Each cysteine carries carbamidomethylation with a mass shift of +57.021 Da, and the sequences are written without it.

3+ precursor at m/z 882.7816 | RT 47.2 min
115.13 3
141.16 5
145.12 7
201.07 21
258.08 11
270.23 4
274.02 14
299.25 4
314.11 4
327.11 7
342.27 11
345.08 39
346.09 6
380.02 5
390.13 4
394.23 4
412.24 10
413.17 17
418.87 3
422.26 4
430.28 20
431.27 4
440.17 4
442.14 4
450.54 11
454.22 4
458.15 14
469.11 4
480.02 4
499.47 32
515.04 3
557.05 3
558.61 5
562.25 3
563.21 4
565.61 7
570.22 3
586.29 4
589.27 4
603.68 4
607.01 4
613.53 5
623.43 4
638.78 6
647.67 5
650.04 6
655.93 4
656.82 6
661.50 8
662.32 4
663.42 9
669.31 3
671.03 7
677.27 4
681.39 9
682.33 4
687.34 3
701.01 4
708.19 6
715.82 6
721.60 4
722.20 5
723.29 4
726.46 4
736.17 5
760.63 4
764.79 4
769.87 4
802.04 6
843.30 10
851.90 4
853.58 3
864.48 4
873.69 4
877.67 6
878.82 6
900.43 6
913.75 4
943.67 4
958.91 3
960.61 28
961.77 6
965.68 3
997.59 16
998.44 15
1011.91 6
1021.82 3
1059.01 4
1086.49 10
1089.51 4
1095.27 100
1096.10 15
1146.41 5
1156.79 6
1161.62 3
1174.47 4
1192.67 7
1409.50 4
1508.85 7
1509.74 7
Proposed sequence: SGEAIPATPGTGVPIETAPPPAGEHHR
Probability: 0.90
Calculated mass: 2645.3198 Da; Explained intensity: 41%; Bond coverage: 8 of 26; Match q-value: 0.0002; Protein match: Uncharacterized protein (KEC54_09765, A0AAX3WJP9); Measured neutral mass: 2645.323 Da
Fragment annotation:
  900.43 y8+
  450.54 y8++
  499.47 y9++
  1508.85 y14+
  960.61 y19++
  1095.27 y22++
  145.12 b2+
  274.02 b3+
  345.08 b4+
  458.15 b5+
  327.11 b4-H2O+
  440.17 b5-H2O+
  430.28 a5+
  997.59 y9+ or b22-H2O++
  1086.49 y22-NH3++ or y22-H2O++
  1509.74 y14+ iso1

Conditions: Sample: Methylorubrum extorquens PA1. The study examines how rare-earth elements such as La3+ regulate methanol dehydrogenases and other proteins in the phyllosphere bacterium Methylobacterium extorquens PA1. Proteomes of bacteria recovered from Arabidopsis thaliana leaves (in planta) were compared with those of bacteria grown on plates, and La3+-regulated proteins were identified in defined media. The sample: strain: PA1; material: bacterial cells; setting: in planta (Arabidopsis thaliana phyllosphere). The protein sample was treated with trypsin for digestion. Fragmentation: HCD; instrument: Orbitrap Fusion. Expect fragment mass errors of up to 0.5 m/z.